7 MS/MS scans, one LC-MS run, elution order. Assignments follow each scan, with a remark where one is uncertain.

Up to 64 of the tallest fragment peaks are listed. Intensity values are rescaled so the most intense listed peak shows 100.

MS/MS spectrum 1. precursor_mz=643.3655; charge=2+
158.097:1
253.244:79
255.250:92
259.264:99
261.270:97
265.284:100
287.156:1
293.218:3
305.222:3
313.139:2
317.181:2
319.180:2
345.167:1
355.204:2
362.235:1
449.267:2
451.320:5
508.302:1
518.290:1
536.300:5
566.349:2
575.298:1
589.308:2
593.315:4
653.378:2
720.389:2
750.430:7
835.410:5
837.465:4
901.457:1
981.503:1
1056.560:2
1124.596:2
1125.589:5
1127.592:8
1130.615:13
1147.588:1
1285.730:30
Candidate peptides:
  [TMTpro]-GSSPSDK[TMTpro] (fairly confident, 90%)
Calculated monoisotopic mass: 1284.7171 Da
Matched intensity: 11%
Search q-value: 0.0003
Neutral mass: 1284.716 Da
Interpreted peaks: 362.24 (b1), 449.27 (b2), 451.32 (y1), 508.30 (a3), 518.29 (b3-H2O), 536.30 (b3), 566.35 (y2), 653.38 (y3), 720.39 (b5), 750.43 (y4), 835.41 (b6), 837.47 (y5), 1285.73 (parent)

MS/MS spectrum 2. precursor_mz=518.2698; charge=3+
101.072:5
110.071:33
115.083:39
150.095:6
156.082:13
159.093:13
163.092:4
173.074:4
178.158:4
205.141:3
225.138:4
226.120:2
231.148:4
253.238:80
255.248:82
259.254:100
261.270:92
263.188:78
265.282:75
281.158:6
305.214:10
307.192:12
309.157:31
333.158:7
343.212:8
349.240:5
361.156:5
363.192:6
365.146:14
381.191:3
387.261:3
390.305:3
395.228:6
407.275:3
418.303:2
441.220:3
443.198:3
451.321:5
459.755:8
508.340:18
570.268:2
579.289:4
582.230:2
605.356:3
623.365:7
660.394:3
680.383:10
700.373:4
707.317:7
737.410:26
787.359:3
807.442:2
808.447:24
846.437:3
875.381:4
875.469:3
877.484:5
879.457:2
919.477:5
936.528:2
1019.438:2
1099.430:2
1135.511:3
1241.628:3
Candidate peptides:
  [TMTpro]-IQNWHEEHR (fairly confident, 90%)
Calculated monoisotopic mass: 1551.7867 Da
Matched intensity: 10%
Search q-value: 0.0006
Neutral mass: 1551.788 Da
Interpreted peaks: 101.07 (Q immonium), 110.07 (H immonium), 159.09 (W immonium), 305.21 (cleaved tag), 390.31 (a1), 418.30 (b1), 441.22 (y3), 570.27 (y4), 660.39 (b3), 707.32 (y5), 875.38 (y6-H2O), 1135.51 (y8), 1241.63 (b7)

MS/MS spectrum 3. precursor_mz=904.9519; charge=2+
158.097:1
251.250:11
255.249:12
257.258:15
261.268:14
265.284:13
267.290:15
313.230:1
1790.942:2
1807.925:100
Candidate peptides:
  [TMTpro]-DAYC[Carbamidomethyl]C[Carbamidomethyl]AQQGK[TMTpro] (tentative, 60%)
Neutral mass: 1807.889 Da
Interpreted peaks: none made

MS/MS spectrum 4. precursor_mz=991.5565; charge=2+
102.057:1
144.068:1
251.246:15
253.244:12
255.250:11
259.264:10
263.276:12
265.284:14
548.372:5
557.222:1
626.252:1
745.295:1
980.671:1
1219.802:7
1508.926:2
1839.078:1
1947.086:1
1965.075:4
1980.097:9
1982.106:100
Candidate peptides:
  [Acetyl]-TENSTSTPAAK[TMTpro]PK[TMTpro] (fairly confident, 90%)
Calculated monoisotopic mass: 1981.0977 Da
Matched intensity: 57%
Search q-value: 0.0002
Source protein: Histone H1.0 (LOC100752547, G3I501)
Neutral mass: 1981.098 Da
Interpreted peaks: 144.07 (b1), 548.37 (y2), 557.22 (b5-H2O), 745.30 (b7-H2O), 980.67 (y3), 1219.80 (y6), 1508.93 (y9), 1982.11 (parent)

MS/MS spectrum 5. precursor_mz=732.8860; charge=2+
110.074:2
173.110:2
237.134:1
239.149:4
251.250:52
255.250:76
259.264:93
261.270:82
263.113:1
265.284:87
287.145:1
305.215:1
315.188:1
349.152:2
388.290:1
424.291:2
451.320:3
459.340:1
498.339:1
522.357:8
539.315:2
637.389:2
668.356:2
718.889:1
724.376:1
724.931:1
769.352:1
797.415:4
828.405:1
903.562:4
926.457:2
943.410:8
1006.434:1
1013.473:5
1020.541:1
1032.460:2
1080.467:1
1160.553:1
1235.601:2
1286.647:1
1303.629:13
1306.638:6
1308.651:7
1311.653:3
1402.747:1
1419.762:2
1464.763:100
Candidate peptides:
  [TMTpro]-FSEC[Carbamidomethyl]DAK[TMTpro] (fairly confident, 90%)
Calculated monoisotopic mass: 1463.7576 Da
Matched intensity: 23%
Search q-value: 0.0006
Source protein: MAC-inhibitory protein (Cd59, A0A9J7H2U5)
Neutral mass: 1463.757 Da
Interpreted peaks: 305.22 (cleaved tag), 424.29 (a1), 451.32 (y1), 522.36 (y2), 539.32 (b2), 637.39 (y3), 668.36 (b3), 724.38 (parent-NH3(2+)), 797.42 (y4), 926.46 (y5), 943.41 (b5), 1464.76 (parent)

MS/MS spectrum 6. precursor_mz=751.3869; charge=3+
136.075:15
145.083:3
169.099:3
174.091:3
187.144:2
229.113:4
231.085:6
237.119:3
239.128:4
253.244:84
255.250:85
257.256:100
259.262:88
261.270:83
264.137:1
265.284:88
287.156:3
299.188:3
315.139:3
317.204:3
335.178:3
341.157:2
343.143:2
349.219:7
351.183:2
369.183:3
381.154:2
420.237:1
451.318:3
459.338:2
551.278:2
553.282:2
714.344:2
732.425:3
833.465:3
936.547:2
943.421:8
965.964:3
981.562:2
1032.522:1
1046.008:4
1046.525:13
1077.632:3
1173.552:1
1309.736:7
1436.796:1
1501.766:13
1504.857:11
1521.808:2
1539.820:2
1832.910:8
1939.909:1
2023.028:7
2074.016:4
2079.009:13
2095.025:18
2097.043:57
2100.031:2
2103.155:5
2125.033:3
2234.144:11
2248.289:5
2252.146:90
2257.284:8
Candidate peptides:
  [TMTpro]-DMYNDTLNGSTEK[TMTpro]R (fairly confident, 90%)
Calculated monoisotopic mass: 2251.1400 Da
Matched intensity: 15%
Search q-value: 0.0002
Neutral mass: 2251.139 Da
Interpreted peaks: 136.08 (Y immonium), 420.24 (b1), 551.28 (b2), 714.34 (b3), 943.42 (b5), 981.56 (y6), 1309.74 (y9), 1832.91 (y13), 2252.15 (parent)

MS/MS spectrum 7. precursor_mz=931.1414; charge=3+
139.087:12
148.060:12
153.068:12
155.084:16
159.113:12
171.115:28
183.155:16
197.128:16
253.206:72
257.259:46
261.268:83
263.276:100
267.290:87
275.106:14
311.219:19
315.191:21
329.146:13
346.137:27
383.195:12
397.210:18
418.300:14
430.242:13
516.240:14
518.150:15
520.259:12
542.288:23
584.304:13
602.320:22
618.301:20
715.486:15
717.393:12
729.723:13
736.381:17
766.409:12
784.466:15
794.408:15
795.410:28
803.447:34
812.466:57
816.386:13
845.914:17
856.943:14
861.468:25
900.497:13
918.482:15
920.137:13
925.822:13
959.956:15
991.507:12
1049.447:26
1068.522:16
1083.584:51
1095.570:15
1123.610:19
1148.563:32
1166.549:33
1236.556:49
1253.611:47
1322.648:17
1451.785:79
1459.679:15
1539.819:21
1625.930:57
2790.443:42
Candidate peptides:
  [TMTpro]-LSEC[Carbamidomethyl]EGSVSSPTLGPSSPLATPASR (fairly confident, 90%)
Calculated monoisotopic mass: 2790.4030 Da
Matched intensity: 25%
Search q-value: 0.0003
Neutral mass: 2790.402 Da
Interpreted peaks: 329.15 (internal GPSS), 418.30 (b1), 430.24 (y4), 542.29 (y11(2+)), 602.32 (y6), 717.39 (y15-H2O(2+)), 766.41 (a4), 794.41 (b4), 812.47 (y8), 1083.58 (y11), 1148.56 (b8-H2O), 1253.61 (b9), 1322.65 (b10-H2O), 1451.79 (y15)

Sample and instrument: The sample derives from Cricetulus griseus. Conditions of this sample: run type: fraction series; strain: CHO-K1 GS; material: cells; extract: tryptic peptides, high pH reversed-phase fraction; fraction: fraction 2. Protease: trypsin. Spectra from timsTOF Pro.